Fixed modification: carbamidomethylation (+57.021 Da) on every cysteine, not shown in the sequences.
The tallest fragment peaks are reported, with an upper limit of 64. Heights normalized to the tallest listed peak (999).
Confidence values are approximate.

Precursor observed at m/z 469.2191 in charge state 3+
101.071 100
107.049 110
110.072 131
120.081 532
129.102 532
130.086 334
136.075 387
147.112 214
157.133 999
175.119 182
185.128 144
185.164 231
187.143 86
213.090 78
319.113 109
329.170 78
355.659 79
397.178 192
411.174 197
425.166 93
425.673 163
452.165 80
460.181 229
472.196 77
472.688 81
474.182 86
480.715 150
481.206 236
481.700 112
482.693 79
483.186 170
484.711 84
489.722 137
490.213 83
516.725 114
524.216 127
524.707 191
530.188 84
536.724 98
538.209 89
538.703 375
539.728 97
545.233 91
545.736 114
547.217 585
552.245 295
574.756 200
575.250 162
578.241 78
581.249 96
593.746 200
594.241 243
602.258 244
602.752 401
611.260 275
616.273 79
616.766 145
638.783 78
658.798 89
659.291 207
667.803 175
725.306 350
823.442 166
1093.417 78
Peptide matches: no reliable match
Precursor neutral mass: 1404.635 Da

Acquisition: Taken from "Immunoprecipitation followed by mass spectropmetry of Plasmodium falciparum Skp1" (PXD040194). The specimen is from Plasmodium falciparum 3D7. Peptides were generated by digestion with trypsin. Fragmentation: HCD; instrument: Q Exactive HF.